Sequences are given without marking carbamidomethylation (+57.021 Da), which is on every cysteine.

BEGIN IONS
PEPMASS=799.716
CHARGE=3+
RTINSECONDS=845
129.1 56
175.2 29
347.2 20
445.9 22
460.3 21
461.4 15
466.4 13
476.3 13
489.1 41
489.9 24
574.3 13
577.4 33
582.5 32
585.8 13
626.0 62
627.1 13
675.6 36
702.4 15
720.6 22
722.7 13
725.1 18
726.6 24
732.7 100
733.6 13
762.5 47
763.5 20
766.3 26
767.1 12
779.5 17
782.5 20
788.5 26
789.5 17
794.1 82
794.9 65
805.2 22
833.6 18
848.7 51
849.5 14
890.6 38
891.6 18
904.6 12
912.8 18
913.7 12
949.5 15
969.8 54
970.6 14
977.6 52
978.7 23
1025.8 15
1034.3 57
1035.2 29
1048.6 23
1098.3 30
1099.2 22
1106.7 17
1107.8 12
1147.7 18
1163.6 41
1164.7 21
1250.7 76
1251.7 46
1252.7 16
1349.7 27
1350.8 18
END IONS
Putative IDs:
#1 TTKENQSCVVSGESGAGKTETAR (confidence 99%)
Monoisotopic mass: 2396.1238 Da; Intensity explained: 70%; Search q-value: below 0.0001; Protein's organism: Toxoplasma gondii; Observed mass: 2396.126 Da; Order taken from the database: G17-K18, T21-A22
Ions assigned: y1 +R 175.2 | y3 +TA 347.2 | y4 +E 476.3 | y5 +T 577.4 | y7 +GK 762.5 | y8 +A 833.6 | y9 +G 890.6 | y9^2 445.9 | y10 +S 977.6 | y11 +E 1106.7 | y12 +G 1163.6 | y12^2 582.5 | y13 +S 1250.7 | y13^2 626.0 | y14 +V 1349.7 | y14^2 675.6 | y15^2 +V 725.1 | y16^2 +C 805.2 | y17^2 +S 848.7 | y18^2 +Q 912.8 | y19^2 +N 969.8 | y20^2 +E 1034.3 | y21^2 +K 1098.3 | y21^3 732.7 | y22^3 +T 766.3 | b4 460.3 | b5 +N 574.3 | b6 +Q 702.4 | b8 +SC 949.5 | b9 +V 1048.6 | b10 +V 1147.7 | p-H2O^3 794.1 | y7+i 763.5 | y9+i 891.6 | y10+i 978.7 | y11+i 1107.8 | y12+i 1164.7 | y13+i 1251.7 | y14+i 1350.8

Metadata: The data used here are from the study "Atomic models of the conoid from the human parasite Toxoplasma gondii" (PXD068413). The sample material stems from Toxoplasma gondii. The proteins had been digested by trypsin. Which instrument? Orbitrap Eclipse. The fragment scans are low resolution (about ±0.5 m/z).